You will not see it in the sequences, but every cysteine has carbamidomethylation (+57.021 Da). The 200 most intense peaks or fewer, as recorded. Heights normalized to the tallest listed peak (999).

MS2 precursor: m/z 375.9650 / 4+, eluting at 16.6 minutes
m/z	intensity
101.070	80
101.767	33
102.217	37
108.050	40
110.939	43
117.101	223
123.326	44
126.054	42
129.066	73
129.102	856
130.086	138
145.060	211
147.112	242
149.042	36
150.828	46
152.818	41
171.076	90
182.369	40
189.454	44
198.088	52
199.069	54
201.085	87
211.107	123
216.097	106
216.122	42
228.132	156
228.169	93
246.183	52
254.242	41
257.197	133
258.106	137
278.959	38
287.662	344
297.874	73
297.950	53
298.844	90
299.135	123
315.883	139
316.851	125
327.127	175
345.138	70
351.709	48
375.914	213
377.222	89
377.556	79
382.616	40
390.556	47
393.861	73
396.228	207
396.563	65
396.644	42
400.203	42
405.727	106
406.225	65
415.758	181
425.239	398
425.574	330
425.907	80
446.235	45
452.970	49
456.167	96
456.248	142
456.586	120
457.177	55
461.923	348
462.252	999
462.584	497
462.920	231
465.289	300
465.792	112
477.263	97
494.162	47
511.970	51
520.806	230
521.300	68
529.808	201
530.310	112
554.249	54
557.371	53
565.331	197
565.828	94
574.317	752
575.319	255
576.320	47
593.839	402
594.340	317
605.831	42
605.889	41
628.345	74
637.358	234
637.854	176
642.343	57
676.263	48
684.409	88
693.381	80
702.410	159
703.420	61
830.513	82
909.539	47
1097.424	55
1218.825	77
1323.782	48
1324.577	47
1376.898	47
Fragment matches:
* 129.102 = y1-H2O
* 574.317 = y6
* 593.839 = y12 2+
* 425.239 = y13 3+
* 287.662 = y6 2+
* 425.574 = y13 3+ isotope
* 594.340 = y12 2+ isotope
* 465.289 = y9 2+
* 575.319 = y6 isotope
* 147.112 = y1
* 637.358 = y13 2+
* 520.806 = y10-H2O 2+
* 145.060 = internal SG
* 396.228 = y12 3+
* 529.808 = y10 2+
* 565.331 = y11 2+
* 415.758 = y8 2+
* 637.854 = y13 2+ isotope
* 702.410 = y7
* 228.132 = b2
* 130.086 = y1-NH3
* 258.106 = internal GAE
* 257.197 = internal KK
* 211.107 = b2-NH3
* 465.792 = y9 2+ isotope
* 530.310 = y10 2+ isotope
* 216.097 = internal QS
* 477.263 = y5
* 565.828 = y11 2+ isotope
* 228.169 = y2-H2O
* 684.409 = y7-H2O
* 201.085 = internal AE
* 830.513 = y8
* 101.070 = immonium Q
* 425.907 = y13 3+ 2nd isotope
* 628.345 = y13-H2O 2+
* 129.066 = internal GA
* 345.138 = internal SGAE
* 521.300 = y10-NH3 2+
* 396.563 = y12 3+ isotope
* 554.249 = b6-H2O
* 246.183 = y2
* 198.088 = internal QS-H2O
* 351.709 = y7 2+
* 576.320 = y6 2nd isotope
Peptide call: VQSGAEVKKPGSSVK, firm
Mods: none
Chemical formula: C64H113N19O22
Calculated mass: 1499.8308 Da
Precursor error: +0.1 ppm
Share of listed intensity explained: 59%
Cleavages seen: 11 of 14
Measured neutral mass: 1499.831 Da
Stretches of unproven order: V1-Q2, G11-S13

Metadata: Organism of origin: Homo sapiens. Fragmented by HCD.